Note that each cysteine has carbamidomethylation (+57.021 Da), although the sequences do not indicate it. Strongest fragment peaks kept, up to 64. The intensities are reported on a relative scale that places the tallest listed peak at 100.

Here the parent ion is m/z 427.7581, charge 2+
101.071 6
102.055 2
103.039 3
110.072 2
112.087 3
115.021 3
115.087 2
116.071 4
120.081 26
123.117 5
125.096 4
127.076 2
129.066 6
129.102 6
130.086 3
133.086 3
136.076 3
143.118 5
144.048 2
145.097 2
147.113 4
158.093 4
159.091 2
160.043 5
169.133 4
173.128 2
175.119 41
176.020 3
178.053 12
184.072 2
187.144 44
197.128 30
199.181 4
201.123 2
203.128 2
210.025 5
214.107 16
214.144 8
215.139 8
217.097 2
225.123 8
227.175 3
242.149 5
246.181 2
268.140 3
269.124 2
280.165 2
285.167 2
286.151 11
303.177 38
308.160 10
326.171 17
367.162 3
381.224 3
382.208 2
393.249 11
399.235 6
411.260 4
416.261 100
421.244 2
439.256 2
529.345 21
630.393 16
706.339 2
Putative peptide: [-17.0265]-QITIIQR (prob. 99%)
PTMs: cyclisation to pyroglutamate on the N-terminus
Chemical formula: C38H67N11O11
Calculated mass: 853.5022 Da
Error: -0.6 ppm
Share of listed intensity explained: 68%
Backbone bonds with an ion: 5 of 6
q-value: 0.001
Protein match: GON domain-containing protein (A0A1I8G1P9)
Precursor neutral mass: 853.502 Da
Peak labels: imm Q at 101.071; imm R-NH3 at 112.087; y1-NH3 at 158.093; y1 at 175.119; int IT-CO at 187.144; a2 at 197.128; int II-CO at 199.181; int IT at 215.139; b2 at 225.123; int II at 227.175; int IQ at 242.149; y2-H2O at 285.167; y2-NH3 at 286.151; y2 at 303.177; b3-H2O at 308.160; b3 at 326.171; y3-NH3 at 399.235; a4 at 411.260; y3 at 416.261; b4-H2O at 421.244; b4 at 439.256; y4 at 529.345; y5 at 630.393

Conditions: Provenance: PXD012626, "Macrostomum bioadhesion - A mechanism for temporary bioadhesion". In terms of species, the sample is from Macrostomum lignano. Experimental condition: strain: DV1; material: adhesive footprints. The proteins were cleaved with trypsin. Mass spectrometer: Q Exactive. Fragmentation method: HCD.